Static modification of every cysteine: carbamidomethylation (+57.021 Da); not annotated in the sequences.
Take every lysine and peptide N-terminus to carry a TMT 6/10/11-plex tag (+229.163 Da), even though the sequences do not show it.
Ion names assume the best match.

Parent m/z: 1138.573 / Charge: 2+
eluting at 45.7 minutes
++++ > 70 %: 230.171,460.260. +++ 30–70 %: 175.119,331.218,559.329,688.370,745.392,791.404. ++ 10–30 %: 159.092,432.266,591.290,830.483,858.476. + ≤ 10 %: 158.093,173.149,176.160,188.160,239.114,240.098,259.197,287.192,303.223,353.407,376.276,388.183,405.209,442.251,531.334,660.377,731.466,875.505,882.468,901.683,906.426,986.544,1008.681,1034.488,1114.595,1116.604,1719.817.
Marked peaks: y1 175.119 | y3 405.209 | y4 591.290 | y6 791.404 | y7 906.426 | y8 1034.488 | b1 331.218 | b2 460.260 | b3 559.329 | b4 688.370 | b5 745.392 | b6 858.476 | b8 1114.595 | y1-NH3 158.093 | y3-NH3 388.183 | b2-H2O 442.251 | a1 303.223 | a2 432.266 | a3 531.334 | a4 660.377 | a6 830.483 | Imm-W 159.092 | intact tag 230.171
First choice: TEVEGLQQQQDSLWTER
Confidence: near certain
Modified residues: only the fixed ones | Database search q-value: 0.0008 | Order not fixed by the main ion series: S12-L13, T15-E16

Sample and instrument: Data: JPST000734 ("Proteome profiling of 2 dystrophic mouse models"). The sample is from Mus musculus. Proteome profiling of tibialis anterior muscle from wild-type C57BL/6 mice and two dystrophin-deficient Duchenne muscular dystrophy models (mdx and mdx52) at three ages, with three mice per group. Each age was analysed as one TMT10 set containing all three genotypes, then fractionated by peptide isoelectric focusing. Sample details: strain: C57BL/6 background; material: tibialis anterior muscle; health: mixed: healthy and Duchenne muscular dystrophy models; time: 80 weeks of age; multiplexed genotypes: wild type, mdx, mdx52 (3 mice each); fraction: IEF fraction 15. The proteins had been digested by trypsin. These are HCD spectra acquired on Q Exactive.